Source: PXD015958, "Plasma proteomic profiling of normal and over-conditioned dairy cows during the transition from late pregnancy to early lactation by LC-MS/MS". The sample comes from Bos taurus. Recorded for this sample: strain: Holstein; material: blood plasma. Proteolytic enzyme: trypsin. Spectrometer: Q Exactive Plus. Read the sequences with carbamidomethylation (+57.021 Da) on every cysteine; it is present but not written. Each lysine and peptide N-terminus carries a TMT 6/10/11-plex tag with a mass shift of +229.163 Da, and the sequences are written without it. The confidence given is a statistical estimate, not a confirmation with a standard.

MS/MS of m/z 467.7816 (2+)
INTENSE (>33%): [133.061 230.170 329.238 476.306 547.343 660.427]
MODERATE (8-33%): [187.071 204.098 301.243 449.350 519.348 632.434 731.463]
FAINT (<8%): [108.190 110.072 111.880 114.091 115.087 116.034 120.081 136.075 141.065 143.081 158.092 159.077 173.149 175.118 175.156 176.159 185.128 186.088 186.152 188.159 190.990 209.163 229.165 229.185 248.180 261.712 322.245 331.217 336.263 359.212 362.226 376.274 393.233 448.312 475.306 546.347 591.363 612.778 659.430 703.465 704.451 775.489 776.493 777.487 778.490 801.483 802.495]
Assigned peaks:
- 133.06: y1+
- 547.34: b3+
- 660.43: b4+
- 230.17: cleaved tag
- 476.31: b2+
- 329.24: b1+
- 731.46: b5+
- 187.07: y2-NH3+
- 301.24: a1+
- 204.10: y2+
- 519.35: a3+
- 632.43: a4+
- 120.08: imm F
- 116.03: y1-NH3+
- 115.09: internal AA-CO
- 143.08: internal AA
- 448.31: a2+
- 802.50: b6+
- 703.47: a5+
- 186.09: y2-H2O+
- 185.13: internal AL
Candidate peptides:
#1 VFALAAN 98%
Chemical formula: C41[13C]4H72N9[15N]O11
Mass error: -0.0 ppm
Explained intensity: 84%
Cleavages seen: 6 of 6
Order not fixed by the main ion series: none